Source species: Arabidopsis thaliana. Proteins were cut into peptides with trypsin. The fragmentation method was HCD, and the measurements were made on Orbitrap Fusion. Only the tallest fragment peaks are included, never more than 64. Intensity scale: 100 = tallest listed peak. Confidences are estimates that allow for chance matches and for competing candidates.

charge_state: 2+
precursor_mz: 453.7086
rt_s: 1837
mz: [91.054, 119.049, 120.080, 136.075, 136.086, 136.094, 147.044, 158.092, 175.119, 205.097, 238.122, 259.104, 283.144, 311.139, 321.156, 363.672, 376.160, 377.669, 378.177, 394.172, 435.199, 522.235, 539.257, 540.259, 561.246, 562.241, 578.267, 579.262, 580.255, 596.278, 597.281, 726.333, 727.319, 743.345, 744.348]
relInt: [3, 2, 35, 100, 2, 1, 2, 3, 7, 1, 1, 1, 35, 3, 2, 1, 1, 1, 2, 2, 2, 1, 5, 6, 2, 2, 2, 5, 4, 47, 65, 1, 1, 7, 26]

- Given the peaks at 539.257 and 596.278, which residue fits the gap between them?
  The residue mass of glycine (G) is 57.021, which matches the gap of 57.021.

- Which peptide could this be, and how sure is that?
  YFGSGGYR
Confidence: almost certain
Alternative assignments: none

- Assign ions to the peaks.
  120.080 -> immonium F | 136.075 -> immonium Y | 158.092 -> y1-NH3 | 175.119 -> y1 | 205.097 -> internal FG | 259.104 -> internal GSGG | 283.144 -> a2 | 311.139 -> b2 | 321.156 -> y2-NH3 | 378.177 -> y3-NH3 | 435.199 -> y4-NH3 | 522.235 -> y5-NH3 | 539.257 -> y5 | 578.267 -> y6-H2O | 596.278 -> y6 | 743.345 -> y7

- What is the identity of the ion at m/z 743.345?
  It is y7 at m/z 743.345: the last 7 residues (FGSGGYR), charge 1+.

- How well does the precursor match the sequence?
  Using the theoretical m/z of 453.7089, one obtains an error of -0.6 ppm.